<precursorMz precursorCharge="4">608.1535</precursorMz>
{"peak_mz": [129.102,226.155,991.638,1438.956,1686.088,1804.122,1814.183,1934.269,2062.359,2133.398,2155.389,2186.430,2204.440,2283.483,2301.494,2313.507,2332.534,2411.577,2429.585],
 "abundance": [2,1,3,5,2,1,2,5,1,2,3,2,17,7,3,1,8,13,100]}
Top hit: PKAAKPKAAKPKAAKAKKAAAKKK (0.80); else KPKAAKPKAAKPKAAKAKKAAAKK (0.10)
The evidence is split between these peptides.
Precursor neutral mass: 2428.585 Da
Fragment assignments for the leading candidate: 129.102 [y1-H2O], 226.155 [b2], 991.638 [b10], 1438.956 [y14], 1686.088 [b17], 1814.183 [b18], 1934.269 [y19], 2062.359 [y20], 2133.398 [y21], 2155.389 [b22], 2204.440 [y22], 2283.483 [b23], 2332.534 [y23], 2429.585 [parent]

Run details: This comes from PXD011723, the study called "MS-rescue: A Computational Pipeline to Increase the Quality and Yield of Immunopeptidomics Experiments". Source organism: Homo sapiens. Conditions of this sample: strain: Jurkat; material: cells; health: T-cell acute lymphoblastic leukemia; treatment: lysis with sodium deoxycholate; dose: 0.25% (w/v); extract: HLA class I immunoprecipitation (W6/32); fraction: pooled even fractions. Digestion enzyme: none used. MS/MS acquired on Orbitrap Fusion Lumos.